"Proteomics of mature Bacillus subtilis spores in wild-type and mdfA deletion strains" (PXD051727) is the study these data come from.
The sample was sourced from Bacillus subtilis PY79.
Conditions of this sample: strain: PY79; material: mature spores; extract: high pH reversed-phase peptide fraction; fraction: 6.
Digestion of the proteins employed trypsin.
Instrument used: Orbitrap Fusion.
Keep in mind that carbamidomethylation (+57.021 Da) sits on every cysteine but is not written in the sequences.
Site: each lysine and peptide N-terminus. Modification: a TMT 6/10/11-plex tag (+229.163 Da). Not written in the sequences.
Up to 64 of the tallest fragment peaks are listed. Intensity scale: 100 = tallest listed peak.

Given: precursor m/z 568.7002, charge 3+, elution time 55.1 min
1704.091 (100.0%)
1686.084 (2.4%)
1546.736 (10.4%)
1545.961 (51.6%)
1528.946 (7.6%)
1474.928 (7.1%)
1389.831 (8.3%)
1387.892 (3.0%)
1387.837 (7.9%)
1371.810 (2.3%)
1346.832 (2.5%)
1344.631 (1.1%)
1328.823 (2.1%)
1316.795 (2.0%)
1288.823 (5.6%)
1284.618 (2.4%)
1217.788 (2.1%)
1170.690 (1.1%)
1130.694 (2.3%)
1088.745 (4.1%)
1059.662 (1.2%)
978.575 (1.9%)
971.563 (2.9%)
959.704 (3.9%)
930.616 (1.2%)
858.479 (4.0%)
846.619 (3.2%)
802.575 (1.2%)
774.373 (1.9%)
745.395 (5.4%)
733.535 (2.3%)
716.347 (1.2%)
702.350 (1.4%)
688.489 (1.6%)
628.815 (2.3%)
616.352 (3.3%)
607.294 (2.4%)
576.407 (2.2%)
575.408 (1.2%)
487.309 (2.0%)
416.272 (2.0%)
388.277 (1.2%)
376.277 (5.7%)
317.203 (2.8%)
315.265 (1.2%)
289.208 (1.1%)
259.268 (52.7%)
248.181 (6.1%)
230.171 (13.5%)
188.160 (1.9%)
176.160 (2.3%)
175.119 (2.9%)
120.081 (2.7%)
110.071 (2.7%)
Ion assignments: tag ion at 230.171; a1 at 289.208; b1 at 317.203; y1 at 376.277; a2 at 388.277; b2 at 416.272; b3 at 487.309; b4 at 616.352; y2 at 733.535; b5 at 745.395; y3 at 846.619; b6 at 858.479; y4 at 959.704; b7 at 971.563; y5 at 1088.745; y6 at 1217.788; y7 at 1288.823; b8 at 1328.823; y8 at 1387.892; prec at 1704.091
Possible peptides: {"SVAEEIIKK": "high, 99%"}
Modified residues: only the fixed ones
Molecular formula: C69[13C]12H141N14[15N]3O21
Calculated mass: 1703.0802 Da
Precursor error: -0.8 ppm
Intensity explained: 46%
Source protein: Elongation factor G (fusA, P80868)
Location: 680-688
Observed mass: 1703.079 Da
Residues the ladder does not order: none